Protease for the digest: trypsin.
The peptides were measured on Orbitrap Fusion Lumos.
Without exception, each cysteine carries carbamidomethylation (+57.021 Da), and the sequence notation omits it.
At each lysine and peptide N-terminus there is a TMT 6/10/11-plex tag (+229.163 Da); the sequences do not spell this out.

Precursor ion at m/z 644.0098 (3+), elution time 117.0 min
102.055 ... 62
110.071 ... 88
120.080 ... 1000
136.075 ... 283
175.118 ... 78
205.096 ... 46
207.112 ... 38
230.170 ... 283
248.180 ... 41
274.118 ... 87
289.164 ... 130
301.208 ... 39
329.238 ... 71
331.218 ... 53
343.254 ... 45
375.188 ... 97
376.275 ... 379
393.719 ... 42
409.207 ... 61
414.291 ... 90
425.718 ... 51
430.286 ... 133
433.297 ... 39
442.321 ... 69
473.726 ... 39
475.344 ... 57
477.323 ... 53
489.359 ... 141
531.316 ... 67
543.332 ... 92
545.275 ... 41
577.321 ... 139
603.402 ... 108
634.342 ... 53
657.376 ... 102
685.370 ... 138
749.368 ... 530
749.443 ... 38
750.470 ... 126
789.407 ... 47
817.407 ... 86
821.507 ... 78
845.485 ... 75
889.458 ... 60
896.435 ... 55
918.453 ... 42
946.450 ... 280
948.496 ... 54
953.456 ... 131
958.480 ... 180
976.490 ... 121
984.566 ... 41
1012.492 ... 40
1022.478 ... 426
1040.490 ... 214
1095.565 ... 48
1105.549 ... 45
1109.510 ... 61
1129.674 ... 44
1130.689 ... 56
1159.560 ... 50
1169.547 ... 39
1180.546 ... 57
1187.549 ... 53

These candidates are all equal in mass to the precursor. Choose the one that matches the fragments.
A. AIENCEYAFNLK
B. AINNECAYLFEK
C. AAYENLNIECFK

A, that is, AIENCEYAFNLK. b and y ions with a match: 14 for A, 3 for B and 2 for C.

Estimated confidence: very strong, 99%
Fragment ions: 102.055 immonium E, 120.080 immonium F, 136.075 immonium Y, 230.170 intact tag, 301.208 b1, 376.275 y1, 414.291 b2, 489.359 y2, 543.332 b3, 603.402 y3, 657.376 b4, 750.470 y4, 789.407 a5, 817.407 b5, 821.507 y5, 918.453 a6, 946.450 b6, 984.566 y6, 1109.510 b7, 1180.546 b8